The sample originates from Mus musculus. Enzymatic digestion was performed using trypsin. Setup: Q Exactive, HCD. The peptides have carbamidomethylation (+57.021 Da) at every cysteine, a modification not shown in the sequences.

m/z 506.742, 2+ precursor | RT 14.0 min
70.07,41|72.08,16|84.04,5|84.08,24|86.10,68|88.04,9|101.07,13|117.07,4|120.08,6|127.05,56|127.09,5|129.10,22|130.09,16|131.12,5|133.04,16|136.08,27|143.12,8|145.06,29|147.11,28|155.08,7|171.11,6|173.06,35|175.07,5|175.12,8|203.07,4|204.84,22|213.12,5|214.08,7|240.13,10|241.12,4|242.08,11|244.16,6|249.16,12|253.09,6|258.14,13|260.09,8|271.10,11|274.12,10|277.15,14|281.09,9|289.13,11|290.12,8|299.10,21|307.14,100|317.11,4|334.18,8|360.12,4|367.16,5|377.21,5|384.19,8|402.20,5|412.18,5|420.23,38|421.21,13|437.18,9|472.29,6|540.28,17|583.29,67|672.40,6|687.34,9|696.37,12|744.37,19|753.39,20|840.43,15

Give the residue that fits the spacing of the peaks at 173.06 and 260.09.
Here the gap is 87.03, a match for serine (S) with its residue mass of 87.03.

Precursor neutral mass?
Evaluating 2 × (m/z − 1.00728) gives 1011.469 Da.

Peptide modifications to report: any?
None to report.

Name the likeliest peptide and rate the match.
GDSGLYLCK 99%

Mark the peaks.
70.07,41 ?|72.08,16 ?|84.04,5 ?|84.08,24 imm(K-17)|86.10,68 imm(L/I)|88.04,9 imm(D)|101.07,13 ?|117.07,4 ?|120.08,6 ?|127.05,56 ?|127.09,5 ?|129.10,22 y1-18|130.09,16 y1-17|131.12,5 ?|133.04,16 imm(C(cam))|136.08,27 imm(Y)|143.12,8 int GL-28|145.06,29 a2|147.11,28 y1|155.08,7 ?|171.11,6 int GL|173.06,35 b2|175.07,5 int DS-28|175.12,8 ?|203.07,4 int DS|204.84,22 ?|213.12,5 ?|214.08,7 ?|240.13,10 int SGL-18|241.12,4 ?|242.08,11 b3-18|244.16,6 ?|249.16,12 int LY-28|253.09,6 ?|258.14,13 int SGL|260.09,8 b3|271.10,11 ?|274.12,10 int LC|277.15,14 int LY|281.09,9 ?|289.13,11 y2-18|290.12,8 y2-17|299.10,21 b4-18|307.14,100 y2|317.11,4 b4|334.18,8 int GLY|360.12,4 ?|367.16,5 ?|377.21,5 ?|384.19,8 ?|402.20,5 ?|412.18,5 b5-18|420.23,38 y3|421.21,13 int SGLY|437.18,9 int YLC|472.29,6 ?|540.28,17 ?|583.29,67 y4|672.40,6 ?|687.34,9 ?|696.37,12 y5|744.37,19 ?|753.39,20 y6|840.43,15 y7

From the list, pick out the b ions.
b2, b3 and b4.

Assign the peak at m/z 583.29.
m/z 583.29 is y4: the last 4 residues (YLCK), charge 1+.